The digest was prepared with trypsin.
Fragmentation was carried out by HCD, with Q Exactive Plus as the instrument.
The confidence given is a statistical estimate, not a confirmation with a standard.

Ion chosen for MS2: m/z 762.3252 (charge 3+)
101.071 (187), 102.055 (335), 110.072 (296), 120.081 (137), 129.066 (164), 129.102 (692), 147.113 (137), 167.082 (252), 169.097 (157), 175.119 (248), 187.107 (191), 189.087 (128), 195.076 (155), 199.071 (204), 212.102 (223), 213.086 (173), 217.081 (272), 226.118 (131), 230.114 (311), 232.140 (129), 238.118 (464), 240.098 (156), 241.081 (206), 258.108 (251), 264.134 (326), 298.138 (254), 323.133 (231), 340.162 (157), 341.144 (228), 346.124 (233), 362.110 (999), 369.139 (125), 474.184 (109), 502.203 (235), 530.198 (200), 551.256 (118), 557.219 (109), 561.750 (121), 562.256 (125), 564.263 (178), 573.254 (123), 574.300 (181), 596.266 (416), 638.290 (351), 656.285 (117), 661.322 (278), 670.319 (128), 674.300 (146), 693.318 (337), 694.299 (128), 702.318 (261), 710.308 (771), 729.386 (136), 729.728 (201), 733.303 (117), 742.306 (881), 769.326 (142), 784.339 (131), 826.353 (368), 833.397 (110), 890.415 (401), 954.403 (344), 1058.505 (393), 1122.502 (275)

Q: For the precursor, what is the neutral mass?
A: 2283.954 Da; that is (m/z − 1.00728) times 3.

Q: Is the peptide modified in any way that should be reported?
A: Yes, specifically phosphorylation on S10 and oxidation on M20.

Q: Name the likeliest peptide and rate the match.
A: VSEEQTQPPS(+79.97)PAGAGMSTAM(+15.99)GR, 0.99

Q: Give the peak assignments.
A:
  175.119 y1 +R
  232.140 y2 +G
  551.256 y5 +TAM(+15.99)
  638.290 y6 +S
  769.326 y7 +M
  826.353 y8 +G
  954.403 y10 +GA
  1122.502 y12 +PA
  561.750 y12++
  742.306 y15++ +PPS(+79.97)
  187.107 b2 +VS
  573.254 b5 +EEQ
  674.300 b6 +T
  833.397 y9-CH4SO
  890.415 y10-CH4SO
  1058.505 y12-CH4SO
  596.266 y13-H3PO4++
  693.318 y15-H3PO4++
  710.308 y15-CH4SO++
  733.303 y15-H2O++
  169.097 b2-H2O
  298.138 b3-H2O
  656.285 b6-H2O
  784.339 b7-H2O
  226.118 internal PAG
  346.124 internal SEE
  362.110 internal PPS(+79.97)
  474.184 internal SEEQ
  530.198 internal PPS(+79.97)PA
  101.071 imm(Q)
  102.055 imm(E)
  562.256 y12++ isotope

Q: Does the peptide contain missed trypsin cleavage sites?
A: Missed sites: 0.

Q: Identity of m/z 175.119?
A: At m/z 175.119: y1, corresponding to the last residue (R), charge 1+.

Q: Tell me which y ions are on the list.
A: y1, y2, y5, y6, y7, y8, y10, y12 and y15.